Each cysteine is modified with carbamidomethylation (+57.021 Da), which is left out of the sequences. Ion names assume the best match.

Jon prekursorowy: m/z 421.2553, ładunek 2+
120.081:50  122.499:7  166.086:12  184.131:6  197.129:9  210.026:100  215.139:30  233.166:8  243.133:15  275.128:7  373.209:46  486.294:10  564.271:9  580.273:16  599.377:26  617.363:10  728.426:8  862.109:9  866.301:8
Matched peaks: y3+ (373.21), y4+ (486.29), y5+ (599.38), y6+ (728.43), b2+ (243.13), a2+ (215.14)
Peptide call: LELIPEK
Confidence: fairly high
Could also be: LELLPEK (very low)
PTMs: none | Theoretical neutral mass: 840.4957 Da | Bond coverage: 4 of 6 | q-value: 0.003 | Specificity: one end was not made by the enzyme | Order not shown by the fragments: P5-K7

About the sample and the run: The material is from Homo sapiens. Sample conditions: strain: HEK293T; material: cell lysate immunoprecipitate; genotype: overexpression of tagged ZMYND8, ubiquitin and SPOP. The protein sample was treated with trypsin for digestion. Note that the instrument was LTQ Orbitrap Elite. These are deconvoluted peaks, so an ion of higher charge, the precursor included, can appear at its 1+ m/z.